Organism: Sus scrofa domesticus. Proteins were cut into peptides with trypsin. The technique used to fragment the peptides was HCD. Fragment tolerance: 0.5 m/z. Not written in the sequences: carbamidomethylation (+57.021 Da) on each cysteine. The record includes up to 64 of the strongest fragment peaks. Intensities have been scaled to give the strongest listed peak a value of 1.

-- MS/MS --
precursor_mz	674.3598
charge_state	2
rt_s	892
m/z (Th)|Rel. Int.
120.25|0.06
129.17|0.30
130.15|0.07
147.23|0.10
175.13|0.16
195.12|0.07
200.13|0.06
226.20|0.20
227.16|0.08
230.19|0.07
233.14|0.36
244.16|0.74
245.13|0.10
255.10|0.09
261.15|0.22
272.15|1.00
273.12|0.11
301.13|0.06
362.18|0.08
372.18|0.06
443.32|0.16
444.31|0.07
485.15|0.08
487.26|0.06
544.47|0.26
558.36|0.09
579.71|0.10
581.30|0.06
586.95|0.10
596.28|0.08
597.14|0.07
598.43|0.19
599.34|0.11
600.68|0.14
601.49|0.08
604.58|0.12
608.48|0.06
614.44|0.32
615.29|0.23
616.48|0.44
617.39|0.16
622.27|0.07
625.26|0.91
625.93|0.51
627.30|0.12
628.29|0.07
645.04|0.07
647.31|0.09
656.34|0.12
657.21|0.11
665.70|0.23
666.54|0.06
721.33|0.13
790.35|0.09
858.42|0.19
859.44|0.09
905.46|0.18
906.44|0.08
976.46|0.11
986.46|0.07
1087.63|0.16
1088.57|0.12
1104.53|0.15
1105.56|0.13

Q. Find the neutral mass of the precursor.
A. Subtract 1.00728 from the m/z and multiply the result by 2: 1346.705 Da.

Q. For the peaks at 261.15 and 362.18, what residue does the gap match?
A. The gap amounts to 101.03; the matching residue is threonine (T) at residue mass 101.05.

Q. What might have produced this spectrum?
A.
- FLTQHYDAKPK	0.99

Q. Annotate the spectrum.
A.
147.23 y1
244.16 y2
372.18 y3
443.32 y4
558.36 y5
721.33 y6
858.42 y7
986.46 y8
1087.63 y9
544.47 y9++
261.15 b2
362.18 b3
627.30 b5
790.35 b6
905.46 b7
976.46 b8
1104.53 b9
129.17 y1-H2O
226.20 y2-H2O
233.14 a2
444.31 y4 isotope
859.44 y7 isotope
906.44 b7 isotope
1088.57 y9 isotope
1105.56 b9 isotope